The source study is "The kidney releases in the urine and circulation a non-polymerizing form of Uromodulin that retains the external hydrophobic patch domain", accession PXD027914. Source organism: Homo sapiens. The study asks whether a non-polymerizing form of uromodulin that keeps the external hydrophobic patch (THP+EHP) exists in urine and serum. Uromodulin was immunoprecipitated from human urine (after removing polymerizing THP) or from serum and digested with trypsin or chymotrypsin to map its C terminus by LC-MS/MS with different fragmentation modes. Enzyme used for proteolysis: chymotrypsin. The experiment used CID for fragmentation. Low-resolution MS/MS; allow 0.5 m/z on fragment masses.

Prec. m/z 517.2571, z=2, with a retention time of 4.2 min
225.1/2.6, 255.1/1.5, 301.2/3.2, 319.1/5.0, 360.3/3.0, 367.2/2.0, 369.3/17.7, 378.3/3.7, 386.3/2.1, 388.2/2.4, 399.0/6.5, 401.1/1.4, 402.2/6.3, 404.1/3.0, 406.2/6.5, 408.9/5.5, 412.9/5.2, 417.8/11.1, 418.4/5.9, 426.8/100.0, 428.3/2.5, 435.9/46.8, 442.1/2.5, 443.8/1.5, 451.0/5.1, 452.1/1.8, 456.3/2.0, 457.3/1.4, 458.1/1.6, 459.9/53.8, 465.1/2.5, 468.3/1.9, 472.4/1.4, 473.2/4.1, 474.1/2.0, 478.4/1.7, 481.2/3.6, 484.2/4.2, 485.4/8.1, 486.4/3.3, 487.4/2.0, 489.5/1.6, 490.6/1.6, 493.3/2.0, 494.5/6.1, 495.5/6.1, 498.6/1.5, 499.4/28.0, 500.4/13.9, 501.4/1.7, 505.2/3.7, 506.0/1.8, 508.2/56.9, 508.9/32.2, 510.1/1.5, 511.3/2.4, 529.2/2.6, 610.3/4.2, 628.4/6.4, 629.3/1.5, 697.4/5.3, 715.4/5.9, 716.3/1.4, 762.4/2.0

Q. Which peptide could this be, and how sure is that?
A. DREKVSHY
Confidence: high

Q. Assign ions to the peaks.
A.
* 301.2 = y2-H2O
* 319.1 = y2
* 388.2 = y3-H2O
* 406.2 = y3
* 417.8 = b7-H2O++
* 426.8 = b7++
* 459.9 = y7++
* 505.2 = y4
* 508.2 = parent-H2O++
* 511.3 = b4-H2O
* 529.2 = b4
* 610.3 = b5-H2O
* 628.4 = b5
* 629.3 = b5 isotope
* 697.4 = b6-H2O
* 715.4 = b6
* 716.3 = b6 isotope
* 762.4 = y6